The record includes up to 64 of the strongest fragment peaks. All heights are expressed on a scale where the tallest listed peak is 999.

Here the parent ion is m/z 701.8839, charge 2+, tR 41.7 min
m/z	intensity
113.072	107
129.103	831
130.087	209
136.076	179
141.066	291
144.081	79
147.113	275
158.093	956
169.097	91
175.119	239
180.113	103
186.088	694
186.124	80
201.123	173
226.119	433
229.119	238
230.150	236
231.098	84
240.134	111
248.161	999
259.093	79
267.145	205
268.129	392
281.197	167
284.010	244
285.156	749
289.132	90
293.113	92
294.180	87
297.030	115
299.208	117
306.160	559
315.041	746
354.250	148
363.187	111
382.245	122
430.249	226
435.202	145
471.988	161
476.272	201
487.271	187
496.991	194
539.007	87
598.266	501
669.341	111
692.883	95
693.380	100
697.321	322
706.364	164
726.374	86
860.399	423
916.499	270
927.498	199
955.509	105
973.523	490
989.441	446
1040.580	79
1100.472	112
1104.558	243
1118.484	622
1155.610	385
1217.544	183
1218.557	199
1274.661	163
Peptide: KGLMGPLTELDTK
How sure: 99%
Modified residues: none | Precursor mass error: -0.4 ppm | Source protein: Transcriptional adapter 3 (TADA3, O75528) | Organism: Homo sapiens | Measured neutral mass: 1401.753 Da | Order not fixed by the main ion series: P6-L7, T8-E9
Labelled peaks:
113.072	107	n/a
129.103	831	y(1)-H2O
130.087	209	y(1)-NH3
136.076	179	n/a
141.066	291	n/a
144.081	79	n/a
147.113	275	y(1)
158.093	956	n/a
169.097	91	b(2)-NH3
175.119	239	n/a
180.113	103	n/a
186.088	694	n/a
186.124	80	b(2)
201.123	173	n/a
226.119	433	n/a
229.119	238	n/a
230.150	236	y(2)-H2O
231.098	84	n/a
240.134	111	n/a
248.161	999	y(2)
259.093	79	n/a
267.145	205	n/a
268.129	392	n/a
281.197	167	b(3)-H2O
284.010	244	n/a
285.156	749	n/a
289.132	90	n/a
293.113	92	n/a
294.180	87	n/a
297.030	115	n/a
299.208	117	b(3)
306.160	559	n/a
315.041	746	n/a
354.250	148	n/a
363.187	111	y(3)
382.245	122	n/a
430.249	226	b(4)
435.202	145	n/a
471.988	161	n/a
476.272	201	y(4)
487.271	187	b(5)
496.991	194	n/a
539.007	87	n/a
598.266	501	n/a
669.341	111	n/a
692.883	95	p-H2O²⁺
693.380	100	p-H2O²⁺+i
697.321	322	n/a
706.364	164	y(6)
726.374	86	n/a
860.399	423	n/a
916.499	270	y(8)
927.498	199	b(9)
955.509	105	y(9)-H2O
973.523	490	y(9)
989.441	446	n/a
1040.580	79	b(10)
1100.472	112	n/a
1104.558	243	y(10)
1118.484	622	n/a
1155.610	385	b(11)
1217.544	183	n/a
1218.557	199	n/a
1274.661	163	y(12)

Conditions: The biological source of the sample is Homo sapiens. The proteins underwent trypsin digestion. Fragmentation mode: HCD.